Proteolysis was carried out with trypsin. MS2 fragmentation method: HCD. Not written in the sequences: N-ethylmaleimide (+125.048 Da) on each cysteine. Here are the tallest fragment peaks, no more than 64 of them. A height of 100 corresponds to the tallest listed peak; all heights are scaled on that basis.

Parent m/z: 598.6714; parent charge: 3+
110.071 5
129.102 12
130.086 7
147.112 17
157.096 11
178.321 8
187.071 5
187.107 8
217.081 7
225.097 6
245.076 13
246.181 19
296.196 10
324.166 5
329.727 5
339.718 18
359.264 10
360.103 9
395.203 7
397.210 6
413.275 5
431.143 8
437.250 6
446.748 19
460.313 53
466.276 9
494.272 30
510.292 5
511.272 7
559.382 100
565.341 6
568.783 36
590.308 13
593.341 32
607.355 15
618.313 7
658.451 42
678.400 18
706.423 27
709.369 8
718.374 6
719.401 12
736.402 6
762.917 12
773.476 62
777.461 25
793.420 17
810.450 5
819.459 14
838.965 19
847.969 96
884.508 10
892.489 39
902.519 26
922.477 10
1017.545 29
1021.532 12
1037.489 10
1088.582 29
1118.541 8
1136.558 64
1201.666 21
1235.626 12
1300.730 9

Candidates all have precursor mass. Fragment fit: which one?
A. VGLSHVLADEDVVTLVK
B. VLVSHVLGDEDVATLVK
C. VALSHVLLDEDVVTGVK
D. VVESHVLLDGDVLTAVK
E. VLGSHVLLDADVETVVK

A - VGLSHVLADEDVVTLVK.

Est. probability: 0.99
Ion assignments: immonium H (110.071), a2+ (129.102), y1-NH3+ (130.086), y1+ (147.112), b2+ (157.096), internal-AD (187.071), internal-DE-CO (217.081), internal-SH (225.097), internal-DE (245.076), y2+ (246.181), internal-SHV (324.166), y6++ (329.727), y3+ (359.264), internal-DED (360.103), internal-GLSH (395.203), internal-VVTL (413.275), internal-ADED (431.143), internal-LSHV (437.250), b9++ (446.748), y4+ (460.313), a5+ (466.276), b5+ (494.272), b10++ (511.272), y5+ (559.382), a6+ (565.341), b11++ (568.783), b6+ (593.341), b12++ (618.313), y6+ (658.451), b7+ (706.423), b14-H2O++ (709.369), b14++ (718.374), y13++ (719.401), y14++ (762.917), y7+ (773.476), b8+ (777.461), y15-H2O++ (810.450), y15++ (819.459), y16-H2O++ (838.965), y16++ (847.969), y8-H2O+ (884.508), b9+ (892.489), y8+ (902.519), y9+ (1017.545), b10+ (1021.532), y10+ (1088.582), b11-H2O+ (1118.541), b11+ (1136.558), y11+ (1201.666), b12+ (1235.626), y12+ (1300.730)